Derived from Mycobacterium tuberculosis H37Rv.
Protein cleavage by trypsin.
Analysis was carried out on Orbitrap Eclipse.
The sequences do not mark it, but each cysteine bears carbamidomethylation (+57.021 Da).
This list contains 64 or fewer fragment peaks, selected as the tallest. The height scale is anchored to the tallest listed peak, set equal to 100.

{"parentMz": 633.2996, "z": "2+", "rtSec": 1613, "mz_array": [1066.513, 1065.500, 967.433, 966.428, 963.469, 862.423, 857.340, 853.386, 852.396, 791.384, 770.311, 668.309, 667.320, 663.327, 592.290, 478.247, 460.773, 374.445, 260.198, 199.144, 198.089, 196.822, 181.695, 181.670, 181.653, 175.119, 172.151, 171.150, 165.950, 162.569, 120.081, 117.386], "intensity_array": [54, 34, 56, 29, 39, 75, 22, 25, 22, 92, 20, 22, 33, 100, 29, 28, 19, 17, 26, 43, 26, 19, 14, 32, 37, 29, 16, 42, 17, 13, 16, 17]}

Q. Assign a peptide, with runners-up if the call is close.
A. ASGSTAQANAMTR
Match confidence: high
Other candidates: none in contention

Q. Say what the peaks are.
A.
175.119 y1
198.089 b3-H2O
478.247 y4
592.290 y5
663.327 y6
791.384 y7
862.423 y8
963.469 y9

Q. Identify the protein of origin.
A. Phosphate-binding protein PstS 3 (pstS3, P9WGT7), residues 53 to 65.

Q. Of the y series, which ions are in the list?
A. y1, y4, y5, y6, y7, y8 and y9.